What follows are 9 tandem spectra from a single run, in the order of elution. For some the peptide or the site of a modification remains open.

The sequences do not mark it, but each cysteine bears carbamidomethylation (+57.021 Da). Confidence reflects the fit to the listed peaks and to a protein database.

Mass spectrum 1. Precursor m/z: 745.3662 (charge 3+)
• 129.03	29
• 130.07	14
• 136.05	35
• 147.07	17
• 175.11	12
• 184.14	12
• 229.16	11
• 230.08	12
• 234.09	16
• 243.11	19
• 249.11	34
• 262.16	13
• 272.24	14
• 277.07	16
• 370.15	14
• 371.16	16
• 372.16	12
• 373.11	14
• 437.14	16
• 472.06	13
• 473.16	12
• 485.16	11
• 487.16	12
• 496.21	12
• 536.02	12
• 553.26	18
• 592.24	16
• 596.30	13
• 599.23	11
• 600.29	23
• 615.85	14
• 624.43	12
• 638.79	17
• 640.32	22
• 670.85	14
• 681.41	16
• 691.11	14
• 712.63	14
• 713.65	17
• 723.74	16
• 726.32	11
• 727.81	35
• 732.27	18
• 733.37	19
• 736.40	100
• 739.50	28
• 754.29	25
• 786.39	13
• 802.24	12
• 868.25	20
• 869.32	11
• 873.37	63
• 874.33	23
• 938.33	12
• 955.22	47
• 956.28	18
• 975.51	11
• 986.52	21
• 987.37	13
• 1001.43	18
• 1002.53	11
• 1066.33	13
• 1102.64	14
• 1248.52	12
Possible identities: {"VRVESCAALGSEDKPQSWSK": 0.99}
Explained intensity: 30% | Bonds covered: 8 of 19
Ions assigned:
- 129.03: y1-H2O+ or b2++
- 147.07: y1+
- 234.09: y2+
- 437.14: b8++
- 553.26: b5-H2O+
- 596.30: y10++
- 615.85: y11-H2O++
- 681.41: y12++
- 712.63: y19+++
- 732.27: y6+
- 739.50: precursor-H2O+++
- 873.37: b8+
- 874.33: b8+ iso1
- 975.51: y8+
- 986.52: b9+
- 987.37: b9+ iso1
- 1001.43: b18++
- 1248.52: y11+

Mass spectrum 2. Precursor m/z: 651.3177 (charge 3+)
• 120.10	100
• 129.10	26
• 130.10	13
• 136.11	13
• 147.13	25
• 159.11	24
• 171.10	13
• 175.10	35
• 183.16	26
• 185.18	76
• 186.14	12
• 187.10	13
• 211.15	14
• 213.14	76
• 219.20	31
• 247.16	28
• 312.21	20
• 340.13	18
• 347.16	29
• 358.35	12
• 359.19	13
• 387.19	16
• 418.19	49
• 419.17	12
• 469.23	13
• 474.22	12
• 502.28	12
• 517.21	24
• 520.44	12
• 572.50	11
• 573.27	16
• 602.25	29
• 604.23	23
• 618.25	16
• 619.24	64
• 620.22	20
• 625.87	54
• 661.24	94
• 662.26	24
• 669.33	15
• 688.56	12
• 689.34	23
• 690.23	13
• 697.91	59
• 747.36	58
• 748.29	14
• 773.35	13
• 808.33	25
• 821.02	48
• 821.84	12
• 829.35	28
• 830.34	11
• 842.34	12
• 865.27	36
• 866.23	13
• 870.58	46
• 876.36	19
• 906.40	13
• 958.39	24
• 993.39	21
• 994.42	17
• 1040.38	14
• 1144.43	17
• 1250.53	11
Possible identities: {"KFEDVPLEEGFGSVAGDR": 0.99}
Explained intensity: 41% | Bonds covered: 11 of 17 | From protein: General transcription factor IIH subunit 1 (Tfb1, Q960E8) | Species: Drosophila melanogaster
Ions assigned:
- 120.10: immonium F
- 175.10: y1+
- 347.16: y3+
- 387.19: b3-H2O+
- 418.19: y4+
- 419.17: y4+ iso1
- 517.21: y5+
- 573.27: b10++
- 602.25: b5-NH3+
- 604.23: y6+
- 619.24: b5+
- 620.22: b5+ iso1
- 661.24: y7+
- 662.26: y7+ iso1
- 808.33: y8+
- 829.35: b7+
- 830.34: b7+ iso1
- 865.27: y9+
- 866.23: y9+ iso1
- 958.39: b8+
- 1144.43: b10+

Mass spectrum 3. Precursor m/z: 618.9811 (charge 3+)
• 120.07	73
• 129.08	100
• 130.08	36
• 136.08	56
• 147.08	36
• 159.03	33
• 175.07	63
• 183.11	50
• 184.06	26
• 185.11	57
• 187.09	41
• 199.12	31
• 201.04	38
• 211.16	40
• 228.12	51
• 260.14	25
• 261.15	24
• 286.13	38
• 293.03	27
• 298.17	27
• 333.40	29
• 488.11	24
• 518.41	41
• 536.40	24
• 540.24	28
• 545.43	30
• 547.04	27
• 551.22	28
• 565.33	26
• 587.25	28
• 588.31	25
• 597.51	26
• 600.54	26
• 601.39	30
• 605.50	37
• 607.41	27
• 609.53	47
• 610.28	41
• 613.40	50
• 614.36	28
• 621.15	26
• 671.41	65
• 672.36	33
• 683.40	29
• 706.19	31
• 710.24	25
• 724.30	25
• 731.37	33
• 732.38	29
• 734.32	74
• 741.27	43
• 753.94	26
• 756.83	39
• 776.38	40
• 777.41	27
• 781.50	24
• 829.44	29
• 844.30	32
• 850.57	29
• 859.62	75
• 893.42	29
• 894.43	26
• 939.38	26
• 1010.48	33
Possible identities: {"DSTPLMEAASAGHLDIVK": 0.99}
Explained intensity: 21% | Bonds covered: 8 of 17
Ions assigned:
- 129.08: y1-H2O+
- 147.08: y1+
- 175.07: a2+
- 228.12: y2-H2O+
- 587.25: y5+
- 671.41: y13++
- 724.30: y6+
- 776.38: y15++
- 781.50: y7+
- 939.38: y9+
- 1010.48: y10+

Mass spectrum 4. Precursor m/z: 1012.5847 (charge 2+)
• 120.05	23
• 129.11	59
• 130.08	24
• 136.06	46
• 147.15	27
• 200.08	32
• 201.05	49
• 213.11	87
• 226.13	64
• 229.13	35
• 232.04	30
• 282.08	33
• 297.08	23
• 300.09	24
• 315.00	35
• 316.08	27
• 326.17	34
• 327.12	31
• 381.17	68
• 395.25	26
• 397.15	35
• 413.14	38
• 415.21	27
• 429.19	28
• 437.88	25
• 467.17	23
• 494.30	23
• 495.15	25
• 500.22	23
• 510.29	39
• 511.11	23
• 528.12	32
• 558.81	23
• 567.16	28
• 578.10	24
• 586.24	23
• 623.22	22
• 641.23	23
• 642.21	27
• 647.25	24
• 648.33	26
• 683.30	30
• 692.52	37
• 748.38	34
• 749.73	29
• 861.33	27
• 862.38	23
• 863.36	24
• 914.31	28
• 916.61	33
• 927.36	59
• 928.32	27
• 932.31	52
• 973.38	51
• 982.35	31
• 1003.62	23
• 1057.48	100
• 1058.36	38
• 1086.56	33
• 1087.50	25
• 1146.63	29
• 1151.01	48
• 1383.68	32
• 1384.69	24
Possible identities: {"VLISVEPTQPVITSNSVLK": 0.99}
Explained intensity: 34% | Bonds covered: 9 of 18
Ions assigned:
- 129.11: y1-H2O+
- 147.15: y1+
- 213.11: b2+
- 326.17: b3+
- 395.25: b4-H2O+
- 413.14: b4+
- 429.19: y4-NH3+
- 494.30: b5-H2O+
- 623.22: b6-H2O+
- 641.23: b6+
- 647.25: y6+
- 692.52: y13++
- 748.38: y7+
- 861.33: y8+
- 1003.62: precursor-H2O++
- 1057.48: y10+
- 1058.36: y10+ iso1
- 1146.63: b11-NH3+
- 1383.68: y13+
- 1384.69: y13+ iso1

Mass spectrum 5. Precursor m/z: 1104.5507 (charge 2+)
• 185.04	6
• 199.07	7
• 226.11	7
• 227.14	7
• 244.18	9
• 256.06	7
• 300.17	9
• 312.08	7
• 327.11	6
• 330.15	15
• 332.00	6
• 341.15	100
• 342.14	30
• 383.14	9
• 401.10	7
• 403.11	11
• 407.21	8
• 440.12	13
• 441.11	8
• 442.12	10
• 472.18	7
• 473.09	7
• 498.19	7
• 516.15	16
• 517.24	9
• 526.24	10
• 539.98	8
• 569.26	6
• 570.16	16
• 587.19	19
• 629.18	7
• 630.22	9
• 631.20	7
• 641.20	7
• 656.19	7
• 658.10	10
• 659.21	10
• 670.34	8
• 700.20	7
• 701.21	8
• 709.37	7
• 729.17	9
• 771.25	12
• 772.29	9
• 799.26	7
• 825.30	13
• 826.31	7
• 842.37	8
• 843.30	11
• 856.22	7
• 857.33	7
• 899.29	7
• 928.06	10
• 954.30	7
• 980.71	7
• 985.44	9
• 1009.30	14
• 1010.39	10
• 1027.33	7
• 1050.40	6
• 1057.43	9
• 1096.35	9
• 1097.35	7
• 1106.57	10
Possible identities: {"LADSEIAAALDEPEVDEVPPK": 0.99}
Explained intensity: 39% | Bonds covered: 13 of 20 | From protein: Recombination repair protein 1 (Rrp1, P27864) | Species: Drosophila melanogaster
Ions assigned:
- 185.04: b2+
- 226.11: y2-H2O+
- 244.18: y2+
- 300.17: b3+
- 341.15: y3+
- 440.12: y4+
- 498.19: b5-H2O+
- 516.15: b5+
- 569.26: y5+
- 570.16: y10++
- 629.18: b6+
- 700.20: b7+
- 771.25: b8+
- 825.30: b9-NH3+
- 826.31: b9-NH3+ iso1
- 842.37: b9+
- 1009.30: y9+
- 1010.39: y9+ iso1

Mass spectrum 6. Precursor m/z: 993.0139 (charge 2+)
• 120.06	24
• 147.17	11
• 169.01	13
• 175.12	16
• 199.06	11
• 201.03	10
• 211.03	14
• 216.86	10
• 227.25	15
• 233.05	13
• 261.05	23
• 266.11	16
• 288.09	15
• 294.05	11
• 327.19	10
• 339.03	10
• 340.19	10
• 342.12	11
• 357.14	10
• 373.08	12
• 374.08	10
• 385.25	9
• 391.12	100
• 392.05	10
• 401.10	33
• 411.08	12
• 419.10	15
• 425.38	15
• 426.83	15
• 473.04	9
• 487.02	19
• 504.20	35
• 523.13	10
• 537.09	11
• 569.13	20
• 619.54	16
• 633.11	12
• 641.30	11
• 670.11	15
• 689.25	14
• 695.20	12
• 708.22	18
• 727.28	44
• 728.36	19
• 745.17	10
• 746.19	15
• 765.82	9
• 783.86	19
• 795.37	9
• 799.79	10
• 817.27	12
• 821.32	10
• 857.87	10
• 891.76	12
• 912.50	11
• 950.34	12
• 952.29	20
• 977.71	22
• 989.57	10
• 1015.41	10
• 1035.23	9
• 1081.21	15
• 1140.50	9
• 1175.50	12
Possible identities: {"IFGTLPQM(ox)MEIGFIPFK": 0.80, "IFGTLPQMM(ox)EIGFIPFK": 0.20}
From protein: DNA-directed RNA polymerase I subunit RPA2 (Polr1B, P20028) | Species: Drosophila melanogaster
Ions assigned for the leading candidate:
- 120.06: immonium F
- 233.05: a2+
- 261.05: b2+
- 294.05: y2+
- 373.08: y3-H2O+
- 391.12: y3+
- 392.05: y3+ iso1
- 401.10: b4-H2O+
- 419.10: b4+
- 504.20: y4+
- 708.22: y6+
- 727.28: y12++
- 783.86: y13++
- 821.32: y7+
- 950.34: y8+

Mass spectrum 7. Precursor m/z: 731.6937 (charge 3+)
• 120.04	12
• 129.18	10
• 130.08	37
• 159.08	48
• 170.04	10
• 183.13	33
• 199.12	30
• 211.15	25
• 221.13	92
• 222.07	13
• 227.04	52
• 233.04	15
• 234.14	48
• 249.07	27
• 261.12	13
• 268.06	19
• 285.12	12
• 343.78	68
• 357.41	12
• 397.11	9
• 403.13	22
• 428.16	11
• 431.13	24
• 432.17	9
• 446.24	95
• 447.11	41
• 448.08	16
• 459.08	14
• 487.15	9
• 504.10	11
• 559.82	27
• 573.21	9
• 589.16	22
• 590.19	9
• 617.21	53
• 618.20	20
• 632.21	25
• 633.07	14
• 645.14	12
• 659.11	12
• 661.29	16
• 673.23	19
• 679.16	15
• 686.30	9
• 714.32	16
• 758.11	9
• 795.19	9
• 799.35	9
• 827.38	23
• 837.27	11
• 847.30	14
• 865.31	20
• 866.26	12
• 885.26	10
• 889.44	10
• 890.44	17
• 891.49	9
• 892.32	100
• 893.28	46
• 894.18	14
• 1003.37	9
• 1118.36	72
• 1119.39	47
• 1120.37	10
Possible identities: {"TFPIGYWPLPEPYWPDSK": 0.99}
Explained intensity: 49% | Bonds covered: 10 of 17 | From protein: Integrator complex subunit 6 (IntS6, Q9W485) | Species: Drosophila melanogaster
Ions assigned:
- 120.04: immonium F
- 159.08: immonium W
- 221.13: a2+
- 234.14: y2+
- 249.07: b2+
- 428.16: y4-H2O+
- 446.24: y4+
- 459.08: b4+
- 559.82: y9++
- 632.21: y5+
- 661.29: b6-H2O+
- 679.16: b6+
- 758.11: y12++
- 795.19: y6+
- 847.30: b7-H2O+
- 865.31: b7+
- 866.26: b7+ iso1
- 892.32: y7+
- 893.28: y7+ iso1
- 1003.37: y8-H2O+
- 1118.36: y9+
- 1119.39: y9+ iso1

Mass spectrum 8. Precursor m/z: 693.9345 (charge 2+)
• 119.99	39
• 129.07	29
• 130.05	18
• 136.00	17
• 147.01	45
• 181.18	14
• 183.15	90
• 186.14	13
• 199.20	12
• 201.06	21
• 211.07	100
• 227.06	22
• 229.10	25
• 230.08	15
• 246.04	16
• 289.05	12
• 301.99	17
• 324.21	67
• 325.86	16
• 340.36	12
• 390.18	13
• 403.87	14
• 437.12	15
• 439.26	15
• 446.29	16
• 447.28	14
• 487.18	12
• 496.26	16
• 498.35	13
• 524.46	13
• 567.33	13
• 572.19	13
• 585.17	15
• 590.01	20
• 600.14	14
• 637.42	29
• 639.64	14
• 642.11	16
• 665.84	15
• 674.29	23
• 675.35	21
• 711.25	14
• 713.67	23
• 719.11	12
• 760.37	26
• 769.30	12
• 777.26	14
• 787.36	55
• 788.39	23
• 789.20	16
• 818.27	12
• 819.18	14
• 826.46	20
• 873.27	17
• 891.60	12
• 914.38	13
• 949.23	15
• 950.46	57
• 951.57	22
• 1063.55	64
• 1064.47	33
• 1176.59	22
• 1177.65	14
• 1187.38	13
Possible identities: {"LPILYLIDSIVK": 0.99}
Explained intensity: 54% | Bonds covered: 10 of 11
Ions assigned:
- 129.07: y1-H2O+
- 136.00: immonium Y
- 147.01: y1+
- 183.15: a2+
- 211.07: b2+
- 229.10: y2-NH3+
- 246.04: y2+
- 324.21: b3+
- 437.12: b4+
- 446.29: y4+
- 637.42: y11++
- 674.29: y6+
- 787.36: y7+
- 788.39: y7+ iso1
- 826.46: b7+
- 950.46: y8+
- 951.57: y8+ iso1
- 1063.55: y9+
- 1064.47: y9+ iso1
- 1176.59: y10+
- 1177.65: y10+ iso1

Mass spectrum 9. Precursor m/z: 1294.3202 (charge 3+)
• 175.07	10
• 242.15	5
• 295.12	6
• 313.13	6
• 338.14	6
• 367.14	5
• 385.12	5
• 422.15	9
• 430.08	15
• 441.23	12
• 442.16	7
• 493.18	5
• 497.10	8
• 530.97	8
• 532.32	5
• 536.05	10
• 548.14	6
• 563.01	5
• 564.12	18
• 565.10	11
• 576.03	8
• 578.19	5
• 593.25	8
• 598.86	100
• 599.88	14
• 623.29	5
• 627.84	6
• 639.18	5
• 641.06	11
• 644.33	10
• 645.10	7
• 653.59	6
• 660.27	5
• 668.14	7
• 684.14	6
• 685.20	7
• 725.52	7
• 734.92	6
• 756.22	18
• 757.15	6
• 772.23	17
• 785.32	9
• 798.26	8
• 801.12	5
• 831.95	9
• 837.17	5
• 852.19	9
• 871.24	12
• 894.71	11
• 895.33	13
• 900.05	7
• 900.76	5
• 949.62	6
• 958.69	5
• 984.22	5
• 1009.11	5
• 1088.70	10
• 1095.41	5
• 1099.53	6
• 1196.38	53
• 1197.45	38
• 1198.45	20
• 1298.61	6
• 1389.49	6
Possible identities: {"GPAPVAAPVNTLQALEQMVMPSQALGLPPMDYPSAYR": 0.90}
Explained intensity: 48% | Bonds covered: 12 of 36 | From protein: Kismet, isoform C (kis, B7Z002) | Species: Drosophila melanogaster
Ions assigned:
- 175.07: y1+
- 338.14: y2+
- 422.15: b5+
- 493.18: b6+
- 564.12: b7+
- 593.25: y5+
- 598.86: y10++
- 644.33: b14++ or b8-NH3+
- 756.22: y6+
- 757.15: y6+ iso1
- 871.24: y7+
- 895.33: b18++
- 984.22: y8-H2O+
- 1088.70: b12+
- 1099.53: y9+
- 1196.38: y10+
- 1197.45: y10+ iso1

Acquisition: Organisms in this study: Drosophila melanogaster and Homo sapiens. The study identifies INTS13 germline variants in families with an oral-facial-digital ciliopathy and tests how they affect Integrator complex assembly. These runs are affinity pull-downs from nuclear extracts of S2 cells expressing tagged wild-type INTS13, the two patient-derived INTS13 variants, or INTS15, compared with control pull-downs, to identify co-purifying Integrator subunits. Proteolysis: trypsin. These spectra were measured on Orbitrap Fusion. Expect fragment mass errors of up to 0.5 m/z.